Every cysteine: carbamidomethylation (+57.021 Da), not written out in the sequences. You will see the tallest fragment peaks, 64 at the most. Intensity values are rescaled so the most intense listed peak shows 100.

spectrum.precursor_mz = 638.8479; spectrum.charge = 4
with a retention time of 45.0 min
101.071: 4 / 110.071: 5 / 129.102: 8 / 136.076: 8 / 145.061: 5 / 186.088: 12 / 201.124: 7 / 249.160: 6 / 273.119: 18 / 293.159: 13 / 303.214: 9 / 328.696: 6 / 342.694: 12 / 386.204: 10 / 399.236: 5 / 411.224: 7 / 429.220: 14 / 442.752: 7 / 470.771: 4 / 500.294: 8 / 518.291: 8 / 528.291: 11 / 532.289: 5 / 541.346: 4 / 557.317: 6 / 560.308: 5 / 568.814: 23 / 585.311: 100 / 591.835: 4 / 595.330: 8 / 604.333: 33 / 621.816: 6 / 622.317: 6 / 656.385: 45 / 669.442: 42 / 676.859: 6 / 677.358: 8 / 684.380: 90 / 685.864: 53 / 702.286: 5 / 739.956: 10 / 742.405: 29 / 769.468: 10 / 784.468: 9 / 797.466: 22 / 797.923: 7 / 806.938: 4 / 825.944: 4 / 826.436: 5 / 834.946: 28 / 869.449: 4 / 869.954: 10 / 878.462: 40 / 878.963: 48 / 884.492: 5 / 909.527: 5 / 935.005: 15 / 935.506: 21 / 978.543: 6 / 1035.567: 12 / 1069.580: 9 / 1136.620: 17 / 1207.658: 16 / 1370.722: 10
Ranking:
1. RSGAGVGVLSGQLYATGGHDGPLVRK (0.99)
Formula: C110H182N36O34
Theoretical neutral mass: 2551.3619 Da
Error: +0.2 ppm
Share of listed intensity explained: 93%
Bonds covered: 15 of 25
Organism: Homo sapiens
Precursor neutral mass: 2551.362 Da
Order not fixed by the main ion series: R1-G5, G11-Q12, G18-H19, G21-V24, R25-K26
Peak assignments: 303.214 [y2], 669.442 [y6], 784.468 [y7], 978.543 [y9], 1035.567 [y10], 518.291 [y10++], 1136.620 [y11], 568.814 [y11++], 1207.658 [y12], 604.333 [y12++], 1370.722 [y13], 685.864 [y13++], 742.405 [y14++], 834.946 [y16++], 878.462 [y17++], 935.005 [y18++], 429.220 [b5], 528.291 [b6], 585.311 [b7], 293.159 [b7++], 684.380 [b8], 342.694 [b8++], 797.466 [b9], 399.236 [b9++], 884.492 [b10], 442.752 [b10++], 1069.580 [b12], 591.835 [b13++], 129.102 [y1-H2O], 595.330 [y12-H2O++], 676.859 [y13-H2O++], 797.923 [y15-NH3++], 825.944 [y16-H2O++], 826.436 [y16-NH3++], 869.449 [y17-H2O++], 869.954 [y17-NH3++], 500.294 [a6], 557.317 [a7], 656.385 [a8], 769.468 [a9], 145.061 [internal SG], 186.088 [internal GQ], 201.124 [internal LS], 273.119 [internal SGQ], 386.204 [internal LSGQ], 101.071 [immonium Q], 110.071 [immonium H], 136.076 [immonium Y], 677.358 [y13-H2O++ M+1], 878.963 [y17++ M+1], 935.506 [y18++ M+1]

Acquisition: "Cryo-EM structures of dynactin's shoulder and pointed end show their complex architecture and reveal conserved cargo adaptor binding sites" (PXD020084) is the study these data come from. Source organism: Homo sapiens. Experimental condition: run type: fraction series; material: purified dynactin complex from brain; treatment: BS3 crosslinking; dose: 1.5 mM BS3; time: 2 hours crosslinking at 4 °C; extract: strong cation exchange crosslink enrichment; fraction: SCX fractions 22-23. Protease for the digest: trypsin. The experiment used Orbitrap Fusion Lumos as its mass spectrometer.